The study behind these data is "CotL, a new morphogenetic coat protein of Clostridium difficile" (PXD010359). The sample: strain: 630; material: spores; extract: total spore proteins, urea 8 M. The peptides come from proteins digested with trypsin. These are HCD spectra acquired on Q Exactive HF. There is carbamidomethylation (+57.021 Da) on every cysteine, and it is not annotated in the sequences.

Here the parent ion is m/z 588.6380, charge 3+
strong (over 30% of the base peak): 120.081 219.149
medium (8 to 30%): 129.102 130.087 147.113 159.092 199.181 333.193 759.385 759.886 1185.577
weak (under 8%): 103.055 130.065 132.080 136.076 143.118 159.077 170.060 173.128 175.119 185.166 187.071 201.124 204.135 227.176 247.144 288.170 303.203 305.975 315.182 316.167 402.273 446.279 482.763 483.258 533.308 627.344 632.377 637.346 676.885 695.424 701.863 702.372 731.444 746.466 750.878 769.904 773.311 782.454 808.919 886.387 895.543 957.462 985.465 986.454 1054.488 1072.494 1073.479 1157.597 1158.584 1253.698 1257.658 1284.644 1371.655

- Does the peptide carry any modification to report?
  No modifications to list.

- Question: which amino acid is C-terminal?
  Lysine (K)

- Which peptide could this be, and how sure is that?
  FVDENREEIVSLWK
Reliability: high, 99%

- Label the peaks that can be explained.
  120.081	F immonium
219.149	a2+
159.092	W immonium
759.886	y12++ isotope
759.385	y12++
333.193	y2+
147.113	y1+
129.102	y1-H2O+
130.087	y1-NH3+
533.308	y4+
247.144	b2+
808.919	y13++
632.377	y5+
201.124	int. SL
446.279	y3+
316.167	y2-NH3+
173.128	int. SL-CO
637.346	y10++
701.863	y11++
750.878	y12-NH3++
315.182	y2-H2O+

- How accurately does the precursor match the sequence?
  Theory gives m/z 588.6369; the error is then +1.8 ppm.

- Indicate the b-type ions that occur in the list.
  b2.

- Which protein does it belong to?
  Glutamate carboxypeptidase, M20 family (CD630_28220, Q183Q5), residues 11 to 24.